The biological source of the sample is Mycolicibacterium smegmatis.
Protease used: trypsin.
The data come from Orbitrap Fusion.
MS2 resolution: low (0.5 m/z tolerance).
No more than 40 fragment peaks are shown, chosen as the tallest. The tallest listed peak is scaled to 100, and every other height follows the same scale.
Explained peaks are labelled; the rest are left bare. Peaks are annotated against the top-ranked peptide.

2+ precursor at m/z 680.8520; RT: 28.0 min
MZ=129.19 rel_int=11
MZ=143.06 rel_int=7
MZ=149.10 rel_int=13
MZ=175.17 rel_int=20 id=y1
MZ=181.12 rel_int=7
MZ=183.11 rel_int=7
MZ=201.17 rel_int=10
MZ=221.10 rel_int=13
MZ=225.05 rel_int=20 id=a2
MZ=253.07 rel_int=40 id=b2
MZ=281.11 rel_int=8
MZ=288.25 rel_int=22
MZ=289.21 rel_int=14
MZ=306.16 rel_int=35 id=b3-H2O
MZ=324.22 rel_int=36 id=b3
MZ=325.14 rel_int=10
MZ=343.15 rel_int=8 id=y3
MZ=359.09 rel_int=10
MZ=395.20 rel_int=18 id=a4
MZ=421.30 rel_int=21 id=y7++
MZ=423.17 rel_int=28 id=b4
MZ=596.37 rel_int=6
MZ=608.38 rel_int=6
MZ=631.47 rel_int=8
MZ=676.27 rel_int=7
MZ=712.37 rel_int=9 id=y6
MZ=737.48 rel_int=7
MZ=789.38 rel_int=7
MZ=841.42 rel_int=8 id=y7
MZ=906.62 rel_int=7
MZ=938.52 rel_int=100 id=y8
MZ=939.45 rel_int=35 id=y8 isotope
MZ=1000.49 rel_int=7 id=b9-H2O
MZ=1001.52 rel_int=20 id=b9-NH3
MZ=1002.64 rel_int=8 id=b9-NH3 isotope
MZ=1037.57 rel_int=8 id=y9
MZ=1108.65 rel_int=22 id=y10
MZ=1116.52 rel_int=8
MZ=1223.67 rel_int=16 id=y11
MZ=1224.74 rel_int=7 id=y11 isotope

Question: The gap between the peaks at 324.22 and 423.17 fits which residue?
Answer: A difference of 98.95 is observed; it matches valine (V), residue mass 99.07.

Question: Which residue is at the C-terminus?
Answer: Arginine [R].

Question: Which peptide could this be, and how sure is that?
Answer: HDAVPEQLQPAR
Reliability: confident

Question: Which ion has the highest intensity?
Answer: That peak, m/z 938.52, is y8: the last 8 residues (PEQLQPAR), charge 1+.

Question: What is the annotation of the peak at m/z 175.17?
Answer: That's y1 at m/z 175.17, in other words the last residue (R), charge 1+.

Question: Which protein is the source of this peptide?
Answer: Restriction endonuclease (MSMEG_3214, A0QX90), residues 288 to 299.